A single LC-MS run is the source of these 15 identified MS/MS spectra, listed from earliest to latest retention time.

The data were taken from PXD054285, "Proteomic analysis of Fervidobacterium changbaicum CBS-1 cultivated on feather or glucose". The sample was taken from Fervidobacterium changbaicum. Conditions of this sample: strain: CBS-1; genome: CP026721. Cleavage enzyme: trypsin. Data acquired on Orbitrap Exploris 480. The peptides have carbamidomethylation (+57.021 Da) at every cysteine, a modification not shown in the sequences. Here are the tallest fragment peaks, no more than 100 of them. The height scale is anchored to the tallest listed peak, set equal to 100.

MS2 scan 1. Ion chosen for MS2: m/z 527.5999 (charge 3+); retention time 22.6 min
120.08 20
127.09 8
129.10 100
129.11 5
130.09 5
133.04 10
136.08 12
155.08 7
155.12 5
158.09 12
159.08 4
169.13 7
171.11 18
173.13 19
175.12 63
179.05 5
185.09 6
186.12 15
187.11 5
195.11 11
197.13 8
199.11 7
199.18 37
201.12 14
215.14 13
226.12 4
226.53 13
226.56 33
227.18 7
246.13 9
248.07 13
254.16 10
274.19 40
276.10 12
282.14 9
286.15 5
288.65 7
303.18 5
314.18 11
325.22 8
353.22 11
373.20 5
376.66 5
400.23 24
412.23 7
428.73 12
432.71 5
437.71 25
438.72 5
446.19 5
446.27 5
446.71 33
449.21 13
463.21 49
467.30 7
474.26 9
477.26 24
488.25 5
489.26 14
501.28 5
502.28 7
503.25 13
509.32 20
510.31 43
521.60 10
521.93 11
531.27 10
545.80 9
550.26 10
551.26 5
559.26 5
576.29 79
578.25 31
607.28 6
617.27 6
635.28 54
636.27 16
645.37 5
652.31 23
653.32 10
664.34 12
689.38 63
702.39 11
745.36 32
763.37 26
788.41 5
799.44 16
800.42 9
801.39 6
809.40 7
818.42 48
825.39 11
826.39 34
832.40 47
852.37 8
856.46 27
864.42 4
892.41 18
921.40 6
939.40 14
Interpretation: RYEEGKEILCQR
ID confidence: high, 99%
Error: +0.1 ppm
Observed mass: 1579.778 Da
What each peak is: 175.12 is y1, 303.18 is y2, 463.21 is y3, 576.29 is y4, 288.65 is y4^2, 689.38 is y5, 818.42 is y6, 502.28 is y8^2, 449.21 is b3, 578.25 is b4, 635.28 is b5, 763.37 is b6, 892.41 is b7, 446.71 is b7^2, 503.25 is b8^2, 158.09 is y1-NH3, 286.15 is y2-NH3, 446.19 is y3-NH3, 559.26 is y4-NH3, 801.39 is y6-NH3, 617.27 is b5-H2O, 745.36 is b6-H2O, 437.71 is b7-H2O^2, 129.11 is a1, 550.26 is a4, 607.28 is a5, 864.42 is a7, 521.60 is parent-H2O^3, 521.93 is parent-NH3^3, 133.04 is C(cam) immonium, 136.08 is Y immonium

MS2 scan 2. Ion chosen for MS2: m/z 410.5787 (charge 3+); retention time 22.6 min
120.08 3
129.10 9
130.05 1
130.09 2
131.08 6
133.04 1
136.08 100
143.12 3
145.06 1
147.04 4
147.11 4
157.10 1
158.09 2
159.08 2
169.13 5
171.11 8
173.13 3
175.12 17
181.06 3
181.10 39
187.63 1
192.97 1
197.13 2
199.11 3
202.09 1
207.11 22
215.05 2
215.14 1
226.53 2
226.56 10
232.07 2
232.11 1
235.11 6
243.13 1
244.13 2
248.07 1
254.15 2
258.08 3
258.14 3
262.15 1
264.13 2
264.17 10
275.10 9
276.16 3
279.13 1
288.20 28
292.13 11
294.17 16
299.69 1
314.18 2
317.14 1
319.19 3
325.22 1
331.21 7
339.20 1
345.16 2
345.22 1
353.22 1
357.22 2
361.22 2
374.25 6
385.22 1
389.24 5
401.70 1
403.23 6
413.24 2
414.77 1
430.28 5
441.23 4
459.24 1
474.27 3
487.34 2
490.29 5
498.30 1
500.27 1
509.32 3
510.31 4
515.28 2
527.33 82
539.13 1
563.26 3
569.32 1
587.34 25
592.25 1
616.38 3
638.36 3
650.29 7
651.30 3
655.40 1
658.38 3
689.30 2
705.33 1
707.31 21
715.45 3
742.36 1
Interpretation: SADKIVEIAKR
ID confidence: high, 99%
Error: +0.3 ppm
Observed mass: 1228.714 Da
What each peak is: 175.12 is y1, 374.25 is y3, 187.63 is y3^2, 487.34 is y4, 616.38 is y5, 715.45 is y6, 414.77 is y7^2, 159.08 is b2, 515.28 is b5, 258.14 is b5^2, 158.09 is y1-NH3, 357.22 is y3-NH3, 299.69 is y5-H2O^2, 527.33 is y9-H2O^2, 131.08 is a2, 413.24 is internal VEIA

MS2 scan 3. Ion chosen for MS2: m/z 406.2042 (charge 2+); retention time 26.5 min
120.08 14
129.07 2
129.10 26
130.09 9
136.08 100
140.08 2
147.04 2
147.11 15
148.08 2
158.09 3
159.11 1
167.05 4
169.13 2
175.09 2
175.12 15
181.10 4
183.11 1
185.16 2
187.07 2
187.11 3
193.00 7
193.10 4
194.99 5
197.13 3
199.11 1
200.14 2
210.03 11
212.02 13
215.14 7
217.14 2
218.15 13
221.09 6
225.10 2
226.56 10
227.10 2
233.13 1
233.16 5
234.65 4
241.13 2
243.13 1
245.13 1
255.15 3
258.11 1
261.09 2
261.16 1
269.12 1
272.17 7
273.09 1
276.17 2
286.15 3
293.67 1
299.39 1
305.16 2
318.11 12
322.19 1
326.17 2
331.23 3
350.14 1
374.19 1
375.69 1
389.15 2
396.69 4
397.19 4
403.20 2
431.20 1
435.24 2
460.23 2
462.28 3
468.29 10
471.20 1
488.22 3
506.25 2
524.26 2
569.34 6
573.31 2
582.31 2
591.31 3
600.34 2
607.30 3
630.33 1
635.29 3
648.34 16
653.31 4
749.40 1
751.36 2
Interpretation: YGEMIAK
ID confidence: high, 99%
Error: -0.9 ppm
Observed mass: 810.394 Da
What each peak is: 147.11 is y1, 218.15 is y2, 331.23 is y3, 462.28 is y4, 591.31 is y5, 648.34 is y6, 221.09 is b2, 350.14 is b3, 129.10 is y1-H2O, 130.09 is y1-NH3, 200.14 is y2-H2O, 573.31 is y5-H2O, 630.33 is y6-H2O, 193.10 is a2, 397.19 is parent-H2O^2, 187.07 is internal GE, 318.11 is internal GEM, 431.20 is internal GEMI, 136.08 is Y immonium

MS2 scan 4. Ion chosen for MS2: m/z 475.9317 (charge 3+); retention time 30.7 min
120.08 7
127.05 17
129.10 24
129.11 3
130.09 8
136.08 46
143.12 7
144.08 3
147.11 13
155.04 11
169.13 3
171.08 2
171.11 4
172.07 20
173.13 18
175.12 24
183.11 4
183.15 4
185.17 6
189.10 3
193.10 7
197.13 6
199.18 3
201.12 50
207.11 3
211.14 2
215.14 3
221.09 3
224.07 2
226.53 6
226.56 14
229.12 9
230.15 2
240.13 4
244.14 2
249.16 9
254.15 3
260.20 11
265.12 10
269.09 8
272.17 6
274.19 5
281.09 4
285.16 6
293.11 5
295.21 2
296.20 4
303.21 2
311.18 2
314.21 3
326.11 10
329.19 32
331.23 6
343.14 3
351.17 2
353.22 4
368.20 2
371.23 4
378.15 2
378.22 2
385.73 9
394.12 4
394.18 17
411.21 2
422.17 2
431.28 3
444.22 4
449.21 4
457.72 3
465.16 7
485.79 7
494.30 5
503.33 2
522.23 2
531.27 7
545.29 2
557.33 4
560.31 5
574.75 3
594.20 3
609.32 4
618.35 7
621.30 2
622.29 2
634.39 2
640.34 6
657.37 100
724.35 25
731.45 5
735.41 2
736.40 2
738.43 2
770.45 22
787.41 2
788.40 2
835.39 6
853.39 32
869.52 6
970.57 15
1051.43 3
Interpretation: GNNGITVIPEQKR
ID confidence: high, 99%
Error: -0.2 ppm
Observed mass: 1424.773 Da
What each peak is: 175.12 is y1, 303.21 is y2, 431.28 is y3, 560.31 is y4, 657.37 is y5, 329.19 is y5^2, 770.45 is y6, 385.73 is y6^2, 869.52 is y7, 970.57 is y8, 485.79 is y8^2, 172.07 is b2, 343.14 is b4, 640.34 is y5-NH3, 155.04 is b2-NH3, 269.09 is b3-NH3, 326.11 is b4-NH3, 144.08 is a2, 285.16 is internal NGI, 296.20 is internal ITV-H2O, 314.21 is internal ITV, 371.23 is internal GITV, 129.11 is R immonium

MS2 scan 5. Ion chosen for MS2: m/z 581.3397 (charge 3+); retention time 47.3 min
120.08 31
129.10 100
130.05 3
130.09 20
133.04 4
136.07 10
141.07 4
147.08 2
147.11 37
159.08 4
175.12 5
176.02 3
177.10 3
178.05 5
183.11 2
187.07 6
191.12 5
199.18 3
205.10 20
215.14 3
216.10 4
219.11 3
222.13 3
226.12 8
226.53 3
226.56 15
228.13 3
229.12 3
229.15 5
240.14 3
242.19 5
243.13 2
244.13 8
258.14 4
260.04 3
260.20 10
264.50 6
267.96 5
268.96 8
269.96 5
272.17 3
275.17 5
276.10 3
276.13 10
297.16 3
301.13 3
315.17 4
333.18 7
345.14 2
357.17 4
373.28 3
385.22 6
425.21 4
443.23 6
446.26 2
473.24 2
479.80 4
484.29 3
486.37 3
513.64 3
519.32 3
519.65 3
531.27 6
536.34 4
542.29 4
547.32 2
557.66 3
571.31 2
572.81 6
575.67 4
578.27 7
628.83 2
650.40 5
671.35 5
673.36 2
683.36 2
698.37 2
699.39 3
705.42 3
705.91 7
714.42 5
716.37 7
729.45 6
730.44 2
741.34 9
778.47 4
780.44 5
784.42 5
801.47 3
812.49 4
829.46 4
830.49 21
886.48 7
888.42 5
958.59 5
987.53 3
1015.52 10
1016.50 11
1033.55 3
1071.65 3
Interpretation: ADKQVELKTNELLLK
ID confidence: high, 99%
Error: -0.7 ppm
Observed mass: 1740.997 Da
What each peak is: 147.11 is y1, 260.20 is y2, 373.28 is y3, 486.37 is y4, 729.45 is y6, 830.49 is y7, 958.59 is y8, 479.80 is y8^2, 536.34 is y9^2, 650.40 is y11^2, 714.42 is y12^2, 778.47 is y13^2, 519.32 is y13^3, 557.66 is y14^3, 187.07 is b2, 315.17 is b3, 443.23 is b4, 542.29 is b5, 784.42 is b7, 628.83 is b11^2, 129.10 is y1-H2O, 130.09 is y1-NH3, 242.19 is y2-H2O, 812.49 is y7-H2O, 705.42 is y12-H2O^2, 705.91 is y12-NH3^2, 297.16 is b3-H2O, 425.21 is b4-H2O, 159.08 is a2, 345.14 is internal TNE, 473.24 is internal KTNE, 519.65 is y13^3 isotope

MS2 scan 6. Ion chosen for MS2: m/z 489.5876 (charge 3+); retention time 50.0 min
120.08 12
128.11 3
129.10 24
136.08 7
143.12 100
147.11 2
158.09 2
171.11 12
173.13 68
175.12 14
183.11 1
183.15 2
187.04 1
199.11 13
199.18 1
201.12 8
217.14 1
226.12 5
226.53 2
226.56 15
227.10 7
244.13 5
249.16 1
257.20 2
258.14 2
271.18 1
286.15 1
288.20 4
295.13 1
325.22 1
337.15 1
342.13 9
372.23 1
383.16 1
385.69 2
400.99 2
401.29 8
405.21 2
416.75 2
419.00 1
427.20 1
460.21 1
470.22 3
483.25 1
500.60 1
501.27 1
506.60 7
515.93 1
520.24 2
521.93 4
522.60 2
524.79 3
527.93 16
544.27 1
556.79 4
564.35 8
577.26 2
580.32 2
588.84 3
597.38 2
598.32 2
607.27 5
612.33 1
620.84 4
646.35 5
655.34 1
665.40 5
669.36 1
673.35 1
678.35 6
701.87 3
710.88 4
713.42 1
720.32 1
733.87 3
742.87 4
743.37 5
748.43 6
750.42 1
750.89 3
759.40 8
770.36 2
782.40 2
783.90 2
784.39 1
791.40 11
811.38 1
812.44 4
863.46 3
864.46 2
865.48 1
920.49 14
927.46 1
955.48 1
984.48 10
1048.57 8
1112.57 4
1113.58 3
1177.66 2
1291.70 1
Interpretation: KILSVDGFSDTER
ID confidence: fairly high, 90%
Error: -0.2 ppm
Observed mass: 1465.741 Da
What each peak is: 175.12 is y1, 405.21 is y3, 520.24 is y4, 607.27 is y5, 713.42 is b7, 158.09 is y1-NH3, 286.15 is y2-H2O, 295.13 is y5-H2O^2, 120.08 is F immonium

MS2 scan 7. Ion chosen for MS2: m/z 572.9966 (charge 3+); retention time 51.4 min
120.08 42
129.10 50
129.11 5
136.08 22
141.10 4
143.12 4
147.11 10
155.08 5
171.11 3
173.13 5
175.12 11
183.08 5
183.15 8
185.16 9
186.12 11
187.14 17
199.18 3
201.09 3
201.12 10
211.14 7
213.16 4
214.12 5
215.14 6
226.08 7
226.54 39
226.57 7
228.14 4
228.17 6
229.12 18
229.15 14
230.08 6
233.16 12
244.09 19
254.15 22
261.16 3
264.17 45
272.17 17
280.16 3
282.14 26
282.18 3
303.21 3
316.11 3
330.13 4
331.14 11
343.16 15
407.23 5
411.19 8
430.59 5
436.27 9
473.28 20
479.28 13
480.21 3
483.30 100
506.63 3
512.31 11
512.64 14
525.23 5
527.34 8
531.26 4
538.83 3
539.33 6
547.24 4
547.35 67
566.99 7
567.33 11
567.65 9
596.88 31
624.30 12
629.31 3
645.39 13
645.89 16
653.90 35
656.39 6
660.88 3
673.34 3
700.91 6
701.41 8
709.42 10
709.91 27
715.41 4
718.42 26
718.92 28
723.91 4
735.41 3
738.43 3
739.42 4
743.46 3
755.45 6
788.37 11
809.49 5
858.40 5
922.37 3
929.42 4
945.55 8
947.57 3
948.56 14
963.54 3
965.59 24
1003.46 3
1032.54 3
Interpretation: [Gln->pyro-Glu]-QAVENVKPIVEVRPR
ID confidence: high, 99%
Error: -0.2 ppm
Observed mass: 1715.968 Da
What each peak is: 175.12 is y1, 272.17 is y2, 527.34 is y4, 264.17 is y4^2, 656.39 is y5, 755.45 is y6, 965.59 is y8, 483.30 is y8^2, 547.35 is y9^2, 596.88 is y10^2, 653.90 is y11^2, 718.42 is y12^2, 479.28 is y12^3, 512.31 is y13^3, 183.08 is b2, 282.14 is b3, 411.19 is b4, 525.23 is b5, 624.30 is b6, 738.43 is y6-NH3, 948.56 is y8-NH3, 538.83 is y9-NH3^2, 645.39 is y11-NH3^2, 709.42 is y12-H2O^2, 709.91 is y12-NH3^2, 155.08 is a2, 254.15 is a3, 566.99 is parent-H2O^3, 143.12 is internal AV-CO, 171.11 is internal AV, 183.15 is internal PI-CO, 185.16 is internal IV-CO, 186.12 is internal NV-CO, 201.12 is internal VE-CO, 211.14 is internal PI, 213.16 is internal IV, 214.12 is internal NV, 226.08 is internal EN-H2O, 228.17 is internal VK, 229.12 is internal VE, 244.09 is internal EN, 343.16 is internal VEN, 129.11 is R immonium, 512.64 is y13^3 isotope, 567.33 is parent-H2O^3 isotope, 718.92 is y12^2 isotope

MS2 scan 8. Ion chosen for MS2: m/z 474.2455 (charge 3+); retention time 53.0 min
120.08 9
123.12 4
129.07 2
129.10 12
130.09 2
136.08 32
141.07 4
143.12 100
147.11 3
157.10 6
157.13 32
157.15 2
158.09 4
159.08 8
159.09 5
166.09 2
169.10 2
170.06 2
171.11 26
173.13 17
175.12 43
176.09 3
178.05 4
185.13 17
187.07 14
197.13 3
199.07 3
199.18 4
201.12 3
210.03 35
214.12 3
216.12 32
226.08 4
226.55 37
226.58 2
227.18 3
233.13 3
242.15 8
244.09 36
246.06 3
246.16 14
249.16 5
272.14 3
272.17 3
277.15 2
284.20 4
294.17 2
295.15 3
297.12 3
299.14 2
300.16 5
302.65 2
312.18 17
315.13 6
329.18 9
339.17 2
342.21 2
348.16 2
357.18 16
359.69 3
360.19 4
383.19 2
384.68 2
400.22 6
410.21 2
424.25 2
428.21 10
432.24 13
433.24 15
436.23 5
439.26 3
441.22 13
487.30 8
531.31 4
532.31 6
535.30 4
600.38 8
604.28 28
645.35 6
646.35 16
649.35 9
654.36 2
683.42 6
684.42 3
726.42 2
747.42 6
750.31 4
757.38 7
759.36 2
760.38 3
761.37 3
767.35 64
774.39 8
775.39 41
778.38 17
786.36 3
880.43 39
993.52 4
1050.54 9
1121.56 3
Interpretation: LADAGLIYYEHR
ID confidence: high, 99%
Error: +0.0 ppm
Observed mass: 1419.715 Da
What each peak is: 175.12 is y1, 312.18 is y2, 441.22 is y3, 604.28 is y4, 302.65 is y4^2, 767.35 is y5, 880.43 is y6, 993.52 is y7, 1050.54 is y8, 1121.56 is y9, 185.13 is b2, 300.16 is b3, 428.21 is b5, 158.09 is y1-NH3, 294.17 is y2-H2O, 295.15 is y2-NH3, 410.21 is b5-H2O, 157.13 is a2, 400.22 is a5, 242.15 is internal AGL, 244.09 is internal DAG, 284.20 is internal GLI, 315.13 is internal ADAG, 357.18 is internal DAGL, 136.08 is Y immonium

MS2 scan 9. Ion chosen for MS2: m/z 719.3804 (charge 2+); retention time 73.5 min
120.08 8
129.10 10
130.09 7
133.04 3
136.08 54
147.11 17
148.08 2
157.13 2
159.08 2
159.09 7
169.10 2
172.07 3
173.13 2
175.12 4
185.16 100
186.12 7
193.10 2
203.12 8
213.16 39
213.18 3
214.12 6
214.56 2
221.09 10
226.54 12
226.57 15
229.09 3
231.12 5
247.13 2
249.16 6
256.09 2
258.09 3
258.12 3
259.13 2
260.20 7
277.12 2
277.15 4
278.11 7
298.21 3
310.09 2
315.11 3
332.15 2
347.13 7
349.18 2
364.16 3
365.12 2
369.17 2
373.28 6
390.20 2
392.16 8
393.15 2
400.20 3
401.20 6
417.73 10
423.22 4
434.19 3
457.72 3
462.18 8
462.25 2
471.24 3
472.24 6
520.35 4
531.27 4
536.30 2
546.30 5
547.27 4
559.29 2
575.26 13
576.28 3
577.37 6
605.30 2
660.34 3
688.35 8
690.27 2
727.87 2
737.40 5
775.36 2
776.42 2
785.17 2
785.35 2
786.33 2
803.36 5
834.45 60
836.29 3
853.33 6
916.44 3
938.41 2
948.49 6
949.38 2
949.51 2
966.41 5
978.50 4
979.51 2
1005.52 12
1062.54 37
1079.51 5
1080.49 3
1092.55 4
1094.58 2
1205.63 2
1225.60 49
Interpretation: VIYGGNPCGFLIK
ID confidence: high, 99%
Error: -1.6 ppm
Observed mass: 1436.746 Da
What each peak is: 147.11 is y1, 260.20 is y2, 373.28 is y3, 520.35 is y4, 577.37 is y5, 737.40 is y6, 834.45 is y7, 417.73 is y7^2, 948.49 is y8, 1005.52 is y9, 1062.54 is y10, 1225.60 is y11, 213.16 is b2, 129.10 is y1-H2O, 130.09 is y1-NH3, 185.16 is a2, 172.07 is internal GN, 193.10 is internal YG-CO, 221.09 is internal YG, 229.09 is internal GGN, 249.16 is internal IY-CO, 258.09 is internal PC, 277.15 is internal IY, 278.11 is internal YGG, 315.11 is internal PCG, 392.16 is internal YGGN, 462.18 is internal PCGF, 575.26 is internal PCGFL, 688.35 is internal PCGFLI, 120.08 is F immonium, 133.04 is C(cam) immonium, 136.08 is Y immonium

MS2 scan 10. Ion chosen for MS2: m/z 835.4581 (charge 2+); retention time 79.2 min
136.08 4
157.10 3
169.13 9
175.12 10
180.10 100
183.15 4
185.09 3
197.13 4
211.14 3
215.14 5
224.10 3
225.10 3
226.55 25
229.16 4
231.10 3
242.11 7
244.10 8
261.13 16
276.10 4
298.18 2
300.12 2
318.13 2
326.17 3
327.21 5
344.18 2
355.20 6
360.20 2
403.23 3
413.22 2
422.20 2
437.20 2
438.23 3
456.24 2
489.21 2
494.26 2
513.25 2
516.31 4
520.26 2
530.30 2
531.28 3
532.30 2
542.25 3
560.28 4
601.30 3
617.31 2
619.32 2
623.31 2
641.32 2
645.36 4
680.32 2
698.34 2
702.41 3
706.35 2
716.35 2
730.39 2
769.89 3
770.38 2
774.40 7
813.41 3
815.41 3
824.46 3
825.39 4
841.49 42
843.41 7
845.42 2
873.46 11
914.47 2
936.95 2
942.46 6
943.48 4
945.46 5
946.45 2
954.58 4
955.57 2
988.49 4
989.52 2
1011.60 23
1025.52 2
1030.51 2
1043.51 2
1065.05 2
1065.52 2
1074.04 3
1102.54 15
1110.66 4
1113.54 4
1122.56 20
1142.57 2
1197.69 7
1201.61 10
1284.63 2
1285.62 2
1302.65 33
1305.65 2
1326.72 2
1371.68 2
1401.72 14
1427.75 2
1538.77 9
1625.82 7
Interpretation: EITESVGIPTIGIGAGR
ID confidence: high, 99%
Error: -1.8 ppm
Observed mass: 1668.902 Da
What each peak is: 175.12 is y1, 360.20 is y4, 530.30 is y6, 841.49 is y9, 954.58 is y10, 1011.60 is y11, 1110.66 is y12, 1197.69 is y13, 344.18 is b3, 716.35 is b7, 824.46 is y9-NH3, 326.17 is b3-H2O, 542.25 is b5-H2O, 641.32 is b6-H2O, 698.34 is b7-H2O, 215.14 is a2
Further peaks fit a co-eluting peptide: IM[Oxidation]PSGITYSHVTVNDVEEIVER (3+, m/z 835.42): 261.13 is b2, 403.23 is y3, 516.31 is y4, 645.36 is y5, 774.40 is y6, 873.46 is y7, 988.49 is y8, 1102.54 is y9, 1201.61 is y10, 1302.65 is y11, 1401.72 is y12, 1625.82 is y14

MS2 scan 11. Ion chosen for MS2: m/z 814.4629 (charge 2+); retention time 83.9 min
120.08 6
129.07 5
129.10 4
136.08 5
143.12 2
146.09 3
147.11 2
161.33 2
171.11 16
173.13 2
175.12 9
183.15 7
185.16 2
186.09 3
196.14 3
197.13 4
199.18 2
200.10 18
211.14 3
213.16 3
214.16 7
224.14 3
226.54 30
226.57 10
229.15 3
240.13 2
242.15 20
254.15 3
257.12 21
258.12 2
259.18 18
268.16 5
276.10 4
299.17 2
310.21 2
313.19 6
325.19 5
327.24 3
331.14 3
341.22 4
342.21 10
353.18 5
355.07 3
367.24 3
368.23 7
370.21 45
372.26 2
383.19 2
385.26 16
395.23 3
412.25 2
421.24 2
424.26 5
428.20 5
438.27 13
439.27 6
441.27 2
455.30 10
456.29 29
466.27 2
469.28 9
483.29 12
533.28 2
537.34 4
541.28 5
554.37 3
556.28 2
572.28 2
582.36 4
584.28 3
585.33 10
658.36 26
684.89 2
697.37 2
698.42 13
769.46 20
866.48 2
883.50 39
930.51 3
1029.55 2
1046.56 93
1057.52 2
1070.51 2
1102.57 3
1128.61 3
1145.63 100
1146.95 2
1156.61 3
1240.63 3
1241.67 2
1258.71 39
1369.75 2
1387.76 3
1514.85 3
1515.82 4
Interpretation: LGAQIVYNALEAPIR
ID confidence: high, 99%
Error: +1.2 ppm
Observed mass: 1626.911 Da
What each peak is: 175.12 is y1, 385.26 is y3, 456.29 is y4, 585.33 is y5, 698.42 is y6, 769.46 is y7, 883.50 is y8, 1046.56 is y9, 1145.63 is y10, 1258.71 is y11, 171.11 is b2, 242.15 is b3, 370.21 is b4, 483.29 is b5, 582.36 is b6, 930.51 is b9, 368.23 is y3-NH3, 439.27 is y4-NH3, 1128.61 is y10-NH3, 1369.75 is y12-NH3, 684.89 is y12-H2O^2, 224.14 is b3-H2O, 353.18 is b4-NH3, 143.12 is a2, 214.16 is a3, 342.21 is a4, 455.30 is a5, 129.07 is internal GA, 183.15 is internal PI-CO, 185.16 is internal IV-CO, 186.09 is internal NA, 200.10 is internal AQ, 211.14 is internal PI, 213.16 is internal IV, 257.12 is internal GAQ, 299.17 is internal NAL, 313.19 is internal AQI, 341.22 is internal QIV, 412.25 is internal AQIV, 136.08 is Y immonium

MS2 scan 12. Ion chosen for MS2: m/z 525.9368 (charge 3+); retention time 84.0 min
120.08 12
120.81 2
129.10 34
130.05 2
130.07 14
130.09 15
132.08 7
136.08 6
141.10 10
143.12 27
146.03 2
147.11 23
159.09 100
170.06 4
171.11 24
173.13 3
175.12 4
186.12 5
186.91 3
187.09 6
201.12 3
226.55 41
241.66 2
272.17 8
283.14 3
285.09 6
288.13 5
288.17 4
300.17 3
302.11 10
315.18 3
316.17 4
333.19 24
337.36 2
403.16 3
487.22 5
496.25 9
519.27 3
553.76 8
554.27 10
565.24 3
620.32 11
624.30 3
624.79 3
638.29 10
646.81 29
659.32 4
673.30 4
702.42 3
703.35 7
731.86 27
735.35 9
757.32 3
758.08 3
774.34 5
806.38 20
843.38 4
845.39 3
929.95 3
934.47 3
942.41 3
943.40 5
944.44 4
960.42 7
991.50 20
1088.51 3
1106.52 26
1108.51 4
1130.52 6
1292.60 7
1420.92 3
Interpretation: LGLWDGKADTWWK
ID confidence: high, 99%
Error: +0.3 ppm
Observed mass: 1574.789 Da
What each peak is: 147.11 is y1, 333.19 is y2, 519.27 is y3, 620.32 is y4, 735.35 is y5, 806.38 is y6, 934.47 is y7, 991.50 is y8, 496.25 is y8^2, 1106.52 is y9, 553.76 is y9^2, 1292.60 is y10, 646.81 is y10^2, 703.35 is y11^2, 731.86 is y12^2, 171.11 is b2, 129.10 is y1-H2O, 130.09 is y1-NH3, 315.18 is y2-H2O, 316.17 is y2-NH3, 1088.51 is y9-H2O, 638.29 is y10-NH3^2, 143.12 is a2, 186.12 is internal GK, 272.17 is internal LW-CO, 288.13 is internal TW, 300.17 is internal LW, 302.11 is internal WD, 403.16 is internal DTW, 159.09 is W immonium, 554.27 is y9^2 isotope

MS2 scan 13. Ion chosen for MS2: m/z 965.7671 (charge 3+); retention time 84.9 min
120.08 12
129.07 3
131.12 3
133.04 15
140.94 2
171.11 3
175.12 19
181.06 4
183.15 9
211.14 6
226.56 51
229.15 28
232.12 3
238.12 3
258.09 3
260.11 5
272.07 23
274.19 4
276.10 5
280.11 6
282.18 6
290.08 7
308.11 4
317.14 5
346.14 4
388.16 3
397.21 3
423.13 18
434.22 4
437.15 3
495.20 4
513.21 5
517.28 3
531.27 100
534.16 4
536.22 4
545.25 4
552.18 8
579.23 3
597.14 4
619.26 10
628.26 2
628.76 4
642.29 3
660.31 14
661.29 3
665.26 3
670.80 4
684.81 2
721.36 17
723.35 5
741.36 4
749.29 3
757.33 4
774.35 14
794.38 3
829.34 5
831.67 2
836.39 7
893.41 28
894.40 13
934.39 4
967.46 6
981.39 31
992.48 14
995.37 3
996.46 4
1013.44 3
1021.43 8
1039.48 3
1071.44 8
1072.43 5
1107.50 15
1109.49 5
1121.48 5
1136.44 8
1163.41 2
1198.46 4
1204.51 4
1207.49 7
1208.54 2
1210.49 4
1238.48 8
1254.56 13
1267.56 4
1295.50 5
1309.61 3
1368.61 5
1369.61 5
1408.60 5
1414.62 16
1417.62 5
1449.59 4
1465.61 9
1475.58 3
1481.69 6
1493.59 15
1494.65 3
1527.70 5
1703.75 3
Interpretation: VCQCALSHDPSLICFDVGDGFNVER
ID confidence: high, 99%
Error: +0.3 ppm
Observed mass: 2894.279 Da
What each peak is: 175.12 is y1, 517.28 is y4, 721.36 is y6, 836.39 is y7, 893.41 is y8, 992.48 is y9, 1107.50 is y10, 1254.56 is y11, 1414.62 is y12, 1527.70 is y13, 260.11 is b2, 388.16 is b3, 1071.44 is b9, 536.22 is b9^2, 628.26 is b11^2, 1368.61 is b12, 684.81 is b12^2, 1481.69 is b13, 545.25 is y10-H2O^2, 1309.61 is y23-H2O^2, 1238.48 is b11-NH3, 619.26 is b11-H2O^2, 1021.43 is b18-H2O^2, 232.12 is a2, 423.13 is internal CFD, 120.08 is F immonium, 133.04 is C(cam) immonium, 1369.61 is b12 isotope

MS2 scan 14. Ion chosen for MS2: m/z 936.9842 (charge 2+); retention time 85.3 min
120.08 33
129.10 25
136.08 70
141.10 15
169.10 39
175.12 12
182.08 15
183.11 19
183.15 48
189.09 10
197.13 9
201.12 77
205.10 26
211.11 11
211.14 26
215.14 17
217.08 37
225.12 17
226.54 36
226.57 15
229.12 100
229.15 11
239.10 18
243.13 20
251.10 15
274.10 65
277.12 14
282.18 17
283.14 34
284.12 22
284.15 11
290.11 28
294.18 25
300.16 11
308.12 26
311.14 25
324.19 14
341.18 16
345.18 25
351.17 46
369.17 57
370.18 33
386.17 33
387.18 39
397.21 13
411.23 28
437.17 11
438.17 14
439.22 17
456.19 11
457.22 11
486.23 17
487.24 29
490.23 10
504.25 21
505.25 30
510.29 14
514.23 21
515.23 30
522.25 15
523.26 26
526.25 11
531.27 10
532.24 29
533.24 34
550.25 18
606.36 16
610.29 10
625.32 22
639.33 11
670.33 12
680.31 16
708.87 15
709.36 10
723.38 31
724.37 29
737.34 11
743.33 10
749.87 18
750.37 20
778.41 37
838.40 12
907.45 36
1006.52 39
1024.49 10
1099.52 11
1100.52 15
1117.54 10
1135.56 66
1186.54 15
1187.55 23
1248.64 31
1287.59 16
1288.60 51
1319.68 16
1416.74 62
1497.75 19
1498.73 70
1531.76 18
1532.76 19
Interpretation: EVIDPAIEVEGDNVVFK
ID confidence: high, 99%
Error: +1.2 ppm
Observed mass: 1871.954 Da
What each peak is: 294.18 is y2, 606.36 is y5, 778.41 is y7, 907.45 is y8, 1006.52 is y9, 1135.56 is y10, 1248.64 is y11, 1319.68 is y12, 1416.74 is y13, 708.87 is y13^2, 1531.76 is y14, 229.12 is b2, 457.22 is b4, 625.32 is b6, 129.10 is y1-H2O, 1117.54 is y10-H2O, 211.11 is b2-H2O, 324.19 is b3-H2O, 439.22 is b4-H2O, 201.12 is a2, 282.18 is internal PAI, 284.12 is internal DPA, 386.17 is internal GDNV, 397.21 is internal IDPA, 411.23 is internal PAIE, 510.29 is internal PAIEV, 639.33 is internal PAIEVE, 120.08 is F immonium, 1532.76 is y14 isotope

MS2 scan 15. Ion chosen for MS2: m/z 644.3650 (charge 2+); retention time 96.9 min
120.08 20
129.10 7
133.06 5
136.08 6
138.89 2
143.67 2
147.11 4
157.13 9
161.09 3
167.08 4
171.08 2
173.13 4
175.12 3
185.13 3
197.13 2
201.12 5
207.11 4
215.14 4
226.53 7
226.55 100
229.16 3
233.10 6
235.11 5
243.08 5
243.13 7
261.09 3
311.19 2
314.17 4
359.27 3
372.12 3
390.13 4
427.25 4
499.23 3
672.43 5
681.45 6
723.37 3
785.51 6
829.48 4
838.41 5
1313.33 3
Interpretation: EMEIIAELIVK
ID confidence: fairly high, 90%
Error: -0.1 ppm
Observed mass: 1286.715 Da
What each peak is: 147.11 is y1, 359.27 is y3, 672.43 is y6, 785.51 is y7, 261.09 is b2, 390.13 is b3, 129.10 is y1-H2O, 229.16 is y2-NH3, 243.08 is b2-H2O, 372.12 is b3-H2O, 233.10 is a2